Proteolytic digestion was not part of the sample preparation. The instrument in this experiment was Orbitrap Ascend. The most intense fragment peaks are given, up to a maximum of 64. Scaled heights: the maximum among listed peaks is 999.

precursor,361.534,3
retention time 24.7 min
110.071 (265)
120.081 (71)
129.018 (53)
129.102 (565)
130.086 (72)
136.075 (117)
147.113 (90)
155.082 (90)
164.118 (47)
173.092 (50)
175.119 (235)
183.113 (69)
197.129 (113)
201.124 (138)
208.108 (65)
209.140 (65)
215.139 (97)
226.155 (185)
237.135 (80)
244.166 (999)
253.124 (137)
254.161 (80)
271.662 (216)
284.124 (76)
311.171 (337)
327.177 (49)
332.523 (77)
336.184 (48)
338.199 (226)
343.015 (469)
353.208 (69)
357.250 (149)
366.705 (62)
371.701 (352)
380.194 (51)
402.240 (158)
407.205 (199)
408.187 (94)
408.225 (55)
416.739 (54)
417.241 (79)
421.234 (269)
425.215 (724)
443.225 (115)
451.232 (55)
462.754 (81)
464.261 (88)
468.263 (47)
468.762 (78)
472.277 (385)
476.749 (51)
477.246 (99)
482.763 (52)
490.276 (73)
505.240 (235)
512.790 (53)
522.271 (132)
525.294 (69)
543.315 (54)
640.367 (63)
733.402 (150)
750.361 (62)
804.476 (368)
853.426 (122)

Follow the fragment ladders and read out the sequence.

With m/z 361.534 and charge 3+, the precursor has a neutral mass of 1081.580 Da.

From a start of water plus a proton (19.018), the y ions read from the C-terminal end:
y1 147.113: +128.095 = K
y2 244.166: +97.053 = P
y3 357.250: +113.084 = L/I
y4 472.277: +115.027 = D
y5 543.315: +71.038 = A
y6 640.367: +97.052 = P
Delta mass, final y ion to intact peptide (MH+): 442.22 = an unassigned stretch

From these steps alone: <442.22>PADLPK. Leu and Ile weigh the same, so both are written L.

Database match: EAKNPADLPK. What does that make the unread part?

- EAKN: calculated 442.218, observed 442.22
Its calculated mass is 1081.577 Da, and the precursor gives 1081.580.

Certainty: 99%
What each peak is:
- 129.102: y1-H2O
- 130.086: y1-NH3
- 147.113: y1
- 173.092: a2
- 226.155: y2-H2O
- 244.166: y2
- 284.124: internal-PAD
- 311.171: b3-H2O
- 357.250: y3
- 425.215: b4-H2O
- 443.225: b4
- 468.762: y9-NH3^2+
- 472.277: y4
- 522.271: b5-H2O
- 543.315: y5
- 640.367: y6